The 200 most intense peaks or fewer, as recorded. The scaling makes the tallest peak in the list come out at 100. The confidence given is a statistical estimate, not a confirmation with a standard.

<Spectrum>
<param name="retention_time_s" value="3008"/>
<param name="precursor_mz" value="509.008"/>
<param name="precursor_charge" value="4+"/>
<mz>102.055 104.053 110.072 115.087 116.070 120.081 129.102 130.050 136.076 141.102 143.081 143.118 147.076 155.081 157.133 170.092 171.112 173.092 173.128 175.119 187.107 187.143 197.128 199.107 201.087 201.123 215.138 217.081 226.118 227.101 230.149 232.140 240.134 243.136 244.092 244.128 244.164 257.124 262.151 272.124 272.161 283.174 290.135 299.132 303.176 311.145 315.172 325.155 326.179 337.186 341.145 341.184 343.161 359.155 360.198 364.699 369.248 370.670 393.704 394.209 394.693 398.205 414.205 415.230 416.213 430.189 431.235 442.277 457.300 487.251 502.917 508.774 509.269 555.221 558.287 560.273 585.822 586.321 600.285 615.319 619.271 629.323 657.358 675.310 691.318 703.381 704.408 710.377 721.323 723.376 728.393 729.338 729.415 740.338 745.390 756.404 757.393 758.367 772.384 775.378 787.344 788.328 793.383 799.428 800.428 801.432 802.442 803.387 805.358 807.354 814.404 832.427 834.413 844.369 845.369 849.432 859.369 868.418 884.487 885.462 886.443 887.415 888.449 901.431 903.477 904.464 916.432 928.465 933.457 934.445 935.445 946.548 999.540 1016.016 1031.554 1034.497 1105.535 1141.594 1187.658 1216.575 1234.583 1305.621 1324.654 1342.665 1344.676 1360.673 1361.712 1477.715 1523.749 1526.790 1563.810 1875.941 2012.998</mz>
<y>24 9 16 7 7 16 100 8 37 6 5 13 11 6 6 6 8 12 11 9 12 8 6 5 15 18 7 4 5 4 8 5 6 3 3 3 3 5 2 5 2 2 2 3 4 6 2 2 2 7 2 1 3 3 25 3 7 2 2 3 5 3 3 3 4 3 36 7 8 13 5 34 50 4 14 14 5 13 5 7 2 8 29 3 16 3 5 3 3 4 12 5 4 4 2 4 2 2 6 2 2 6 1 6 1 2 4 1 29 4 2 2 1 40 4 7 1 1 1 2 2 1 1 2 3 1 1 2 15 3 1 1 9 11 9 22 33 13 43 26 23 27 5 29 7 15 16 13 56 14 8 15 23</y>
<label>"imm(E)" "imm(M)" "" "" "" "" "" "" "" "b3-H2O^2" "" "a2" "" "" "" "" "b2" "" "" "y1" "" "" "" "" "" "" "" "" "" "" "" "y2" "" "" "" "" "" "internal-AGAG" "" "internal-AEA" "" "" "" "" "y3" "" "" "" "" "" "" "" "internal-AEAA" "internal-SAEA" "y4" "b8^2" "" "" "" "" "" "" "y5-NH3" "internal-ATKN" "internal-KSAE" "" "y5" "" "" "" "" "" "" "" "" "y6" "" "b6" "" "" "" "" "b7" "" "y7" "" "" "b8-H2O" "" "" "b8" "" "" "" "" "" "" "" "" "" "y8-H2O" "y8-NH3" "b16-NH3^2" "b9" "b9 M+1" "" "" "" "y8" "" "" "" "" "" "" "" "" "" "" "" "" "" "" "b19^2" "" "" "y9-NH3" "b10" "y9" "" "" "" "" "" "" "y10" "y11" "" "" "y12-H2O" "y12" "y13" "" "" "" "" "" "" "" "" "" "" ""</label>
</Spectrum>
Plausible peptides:
- AVKSAEAAAEATKNMEAGAGR (prob. 0.99)
Modifications: none | Matched intensity: 31% | Bonds covered: 16 of 20 | Protein: Triokinase/FMN cyclase (Tkfc, Q8VC30) | Organism: Mus musculus | Stretches of unproven order: A1-V2, K3-E6

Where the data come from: This one is from Mus musculus. The samples were not digested with a protease. For these measurements the instrument was Q Exactive.